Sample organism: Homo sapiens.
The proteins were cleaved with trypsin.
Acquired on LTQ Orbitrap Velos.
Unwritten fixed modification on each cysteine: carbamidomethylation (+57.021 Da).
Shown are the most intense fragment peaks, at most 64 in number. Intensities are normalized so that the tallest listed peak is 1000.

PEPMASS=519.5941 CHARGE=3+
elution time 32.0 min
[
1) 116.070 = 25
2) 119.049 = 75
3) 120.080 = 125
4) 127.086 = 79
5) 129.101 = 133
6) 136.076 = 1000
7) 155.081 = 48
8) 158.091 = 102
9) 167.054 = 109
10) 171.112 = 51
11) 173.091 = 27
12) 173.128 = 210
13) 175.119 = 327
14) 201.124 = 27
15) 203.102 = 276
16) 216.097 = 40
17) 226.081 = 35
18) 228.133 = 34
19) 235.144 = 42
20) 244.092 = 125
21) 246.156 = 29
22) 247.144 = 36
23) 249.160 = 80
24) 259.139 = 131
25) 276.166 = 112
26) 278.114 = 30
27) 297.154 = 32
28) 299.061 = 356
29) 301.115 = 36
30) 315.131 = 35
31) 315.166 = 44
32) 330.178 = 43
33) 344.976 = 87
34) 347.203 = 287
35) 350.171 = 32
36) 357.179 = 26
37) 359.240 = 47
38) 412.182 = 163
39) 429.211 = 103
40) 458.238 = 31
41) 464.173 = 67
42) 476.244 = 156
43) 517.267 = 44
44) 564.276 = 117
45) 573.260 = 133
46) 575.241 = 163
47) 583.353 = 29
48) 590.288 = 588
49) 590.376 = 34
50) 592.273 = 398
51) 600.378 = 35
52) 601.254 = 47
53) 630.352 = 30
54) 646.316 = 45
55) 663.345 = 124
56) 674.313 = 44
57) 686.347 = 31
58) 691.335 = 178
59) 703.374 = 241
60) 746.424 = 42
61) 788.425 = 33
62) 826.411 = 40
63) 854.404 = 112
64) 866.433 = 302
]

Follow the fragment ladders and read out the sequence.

The precursor, m/z 519.5941 with charge state 3+, has neutral mass 1555.760 Da.

y ladder as read from the C-terminus, with water plus a proton (19.018) as the base:
y1 175.119: +156.101 = R
y2 276.166: +101.047 = T
y3 347.203: +71.037 = A
y4 476.244: +129.041 = E
y5 590.288: +114.044 = N
y6 703.374: +113.086 = L/I
y7 866.433: +163.059 = Y
Mass difference, last y ion to MH+: 690.33 = a stretch of undetermined residues

From the N-terminus, the b series, with one proton (1.007) as its origin:
b? 315.166: +314.159 = a gap that could be K + W
b? 429.211: +114.045 = N
b? 592.273: +163.062 = Y
b? 691.335: +99.062 = V
b? 854.404: +163.069 = Y

Partial sequence: [314.159]NYVYLNEATR. Read L as L or I.

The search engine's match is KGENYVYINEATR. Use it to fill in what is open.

314.159 = KGE (calculated 314.159)
Its calculated mass is 1555.763 Da, and the precursor gives 1555.760.

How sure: 0.99
Matched peaks: 136.076 immonium Y, 155.081 internal AT-H2O, 158.091 y(1)-NH3, 173.091 internal AT, 175.119 y(1), 216.097 internal EN-CO, 226.081 internal EN-H2O, 228.133 internal IN, 244.092 internal EN, 259.139 y(2)-NH3, 276.166 y(2), 278.114 internal NY, 297.154 b(3)-H2O, 301.115 internal GEN, 315.131 internal NEA, 315.166 b(3), 330.178 y(3)-NH3, 347.203 y(3), 357.179 internal INE, 412.182 b(4)-NH3, 429.211 b(4), 458.238 y(4)-H2O, 476.244 y(4), 564.276 a(5), 573.260 y(5)-NH3, 575.241 b(5)-NH3, 590.288 y(5), 592.273 b(5), 663.345 a(6), 674.313 b(6)-NH3, 686.347 y(6)-NH3, 691.335 b(6), 703.374 y(6), 826.411 a(7), 854.404 b(7), 866.433 y(7)